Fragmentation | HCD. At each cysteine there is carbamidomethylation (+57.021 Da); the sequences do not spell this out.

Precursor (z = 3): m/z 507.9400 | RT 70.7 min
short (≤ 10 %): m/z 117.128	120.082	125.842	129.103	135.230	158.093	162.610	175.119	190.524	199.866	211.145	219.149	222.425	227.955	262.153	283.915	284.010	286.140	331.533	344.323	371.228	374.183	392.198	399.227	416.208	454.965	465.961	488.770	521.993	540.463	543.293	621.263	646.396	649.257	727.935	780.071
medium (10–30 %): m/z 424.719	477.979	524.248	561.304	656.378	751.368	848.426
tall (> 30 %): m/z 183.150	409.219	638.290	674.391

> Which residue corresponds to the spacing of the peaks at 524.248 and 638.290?
Observed 114.042, residue mass 114.043, matched to asparagine (N).

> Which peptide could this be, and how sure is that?
KFVEGLPINDFSR 99%

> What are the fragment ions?
- 638.290: y5
- 674.391: b6
- 409.219: y3
- 183.150: int LP-CO
- 751.368: y6
- 424.719: y7++
- 848.426: y7
- 561.304: b5
- 524.248: y4
- 656.378: b6-H2O
- 621.263: y5-NH3
- 120.082: imm. F
- 262.153: y2
- 646.396: a6
- 175.119: y1
- 211.145: int LP
- 416.208: y7-NH3++
- 543.293: b5-H2O
- 286.140: int VEG
- 392.198: y3-NH3
- 399.227: int VEGL
- 158.093: y1-NH3